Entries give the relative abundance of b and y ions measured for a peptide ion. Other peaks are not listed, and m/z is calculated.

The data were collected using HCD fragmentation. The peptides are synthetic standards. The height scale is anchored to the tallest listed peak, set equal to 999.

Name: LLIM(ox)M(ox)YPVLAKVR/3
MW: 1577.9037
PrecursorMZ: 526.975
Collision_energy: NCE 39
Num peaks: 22
175.119 220 y1+
201.645 10 y3++
227.175 440 b2+
237.163 40 y4++
274.187 110 y2+
293.705 60 y5++
340.259 40 b3+
343.240 10 y6++
391.766 240 y7++
402.282 210 y3+
473.319 539 y4+
487.295 80 b4+
546.815 50 y9++
586.404 659 y5+
620.333 120 y10++
634.330 80 b5+
676.875 20 y11++
685.472 170 y6+
782.525 999 y7+
797.394 70 b6+
945.588 230 y8+
1092.623 60 y9+

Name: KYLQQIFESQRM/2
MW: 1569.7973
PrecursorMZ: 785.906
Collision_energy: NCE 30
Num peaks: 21
150.058 11 y1+
292.166 255 b2+
306.159 85 y2+
405.250 223 b3+
434.218 64 y3+
521.250 468 y4+
533.308 96 b4+
583.785 21 y9++
650.293 330 y5+
661.367 106 b5+
711.380 138 b11++
721.858 53 y11++
774.451 159 b6+
797.361 999 y6+
910.445 744 y7+
921.519 53 b7+
1038.504 776 y8+
1050.562 64 b8+
1166.562 691 y9+
1279.646 669 y10+
1442.710 234 y11+

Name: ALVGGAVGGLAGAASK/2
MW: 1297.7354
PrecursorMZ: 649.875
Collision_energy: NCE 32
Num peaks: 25
147.113 40 y1+
185.128 829 b2+
234.145 80 y2+
284.197 100 b3+
305.182 110 y3+
341.218 50 b4+
376.219 60 y4+
398.240 70 b5+
415.740 20 y10++
433.241 220 y5+
451.259 20 y11++
469.277 190 b6+
504.278 220 y6+
508.280 20 y13++
557.814 30 y14++
568.345 40 b7+
617.362 60 y7+
674.383 200 y8+
682.388 20 b9+
731.405 999 y9+
830.473 430 y10+
901.510 120 y11+
958.532 210 y12+
1015.553 689 y13+
1114.621 160 y14+

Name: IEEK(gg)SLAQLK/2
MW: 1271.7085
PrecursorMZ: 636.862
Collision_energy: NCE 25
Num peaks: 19
147.113 420 y1+
243.134 729 b2+
260.197 400 y2+
372.177 210 b3+
388.255 190 y3+
459.293 370 y4+
515.798 929 y8++
572.377 190 y5+
580.320 809 y9++
614.314 380 b4+
659.409 979 y6+
701.346 100 b5+
814.430 150 b6+
885.468 200 b7+
901.547 440 y7+
1013.526 250 b8+
1030.589 999 y8+
1126.610 310 b9+
1159.632 270 y9+

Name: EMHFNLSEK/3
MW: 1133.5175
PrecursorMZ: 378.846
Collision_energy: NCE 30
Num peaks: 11
147.113 749 y1+
238.639 20 y4++
276.155 230 y2+
363.187 999 y3+
398.149 90 b3+
437.725 70 y7++
476.271 120 y4+
545.218 40 b4+
590.314 30 y5+
659.261 60 b5+
737.383 60 y6+